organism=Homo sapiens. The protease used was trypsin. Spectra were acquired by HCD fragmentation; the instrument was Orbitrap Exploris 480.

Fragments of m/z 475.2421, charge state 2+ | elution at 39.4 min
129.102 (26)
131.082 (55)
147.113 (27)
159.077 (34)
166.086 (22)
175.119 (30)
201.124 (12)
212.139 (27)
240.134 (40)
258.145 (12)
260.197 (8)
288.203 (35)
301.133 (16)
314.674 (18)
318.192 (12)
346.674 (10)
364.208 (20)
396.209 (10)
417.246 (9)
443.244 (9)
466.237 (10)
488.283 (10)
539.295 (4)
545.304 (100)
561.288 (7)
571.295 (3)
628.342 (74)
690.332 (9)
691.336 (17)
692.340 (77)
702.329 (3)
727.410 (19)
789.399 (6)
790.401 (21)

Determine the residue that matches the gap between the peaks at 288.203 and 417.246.
A residue mass of 129.043, that of glutamate (E), matches the observed gap of 129.043.

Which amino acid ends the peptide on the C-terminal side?
Arginine, written R.

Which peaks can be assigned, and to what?
131.08 → a2
159.08 → b2
175.12 → y1
201.12 → internal-TV
240.13 → b3-H2O
258.15 → b3
288.20 → y2
314.67 → y6-CH4SO^2+
346.67 → y6^2+
364.21 → y7-CH4SO^2+
396.21 → y7^2+
417.25 → y3
443.24 → parent-CH4SO^2+
466.24 → parent-H2O^2+
488.28 → y4
545.30 → y5
628.34 → y6-CH4SO
692.34 → y6
727.41 → y7-CH4SO

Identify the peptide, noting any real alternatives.
GTVM(+15.99)GAEIR
Match confidence: almost certain, 99%

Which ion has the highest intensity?
The signal at m/z 545.304 is annotated y5: the last 5 residues (GAEIR), charge 1+.

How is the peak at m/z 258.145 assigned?
Peak m/z 258.145 -> b3: the first 3 residues (GTV), charge 1+.

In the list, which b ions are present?
b2 and b3.